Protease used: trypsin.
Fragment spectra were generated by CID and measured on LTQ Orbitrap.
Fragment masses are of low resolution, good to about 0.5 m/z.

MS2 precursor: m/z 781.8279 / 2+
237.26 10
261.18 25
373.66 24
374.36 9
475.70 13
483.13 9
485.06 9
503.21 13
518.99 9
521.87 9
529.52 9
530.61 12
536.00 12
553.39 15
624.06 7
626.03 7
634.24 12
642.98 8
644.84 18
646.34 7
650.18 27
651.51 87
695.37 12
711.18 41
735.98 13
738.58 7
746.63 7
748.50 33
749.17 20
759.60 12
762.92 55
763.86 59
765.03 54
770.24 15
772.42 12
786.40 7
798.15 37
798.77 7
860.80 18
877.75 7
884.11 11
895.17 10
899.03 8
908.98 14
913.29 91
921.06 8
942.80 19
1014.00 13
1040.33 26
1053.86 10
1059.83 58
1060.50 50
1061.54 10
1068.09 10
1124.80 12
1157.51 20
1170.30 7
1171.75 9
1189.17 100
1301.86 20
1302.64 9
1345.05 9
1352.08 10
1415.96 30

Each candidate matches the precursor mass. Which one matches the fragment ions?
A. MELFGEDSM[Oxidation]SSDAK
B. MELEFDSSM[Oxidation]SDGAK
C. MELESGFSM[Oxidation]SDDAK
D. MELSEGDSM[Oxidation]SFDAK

B = MELEFDSSM[Oxidation]SDGAK. For the b and y ions, the match counts are 8 for A, 15 for B, 9 for C and 6 for D.

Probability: 99%
Fragment assignments:
261.18  b2
485.06  b4-H2O
503.21  b4
530.61  y10^2+
624.06  y6
650.18  b5
651.51  y12^2+
711.18  y7
798.15  y8
895.17  y9-H2O
913.29  y9
1060.50  y10
1061.54  y10 M+1
1189.17  y11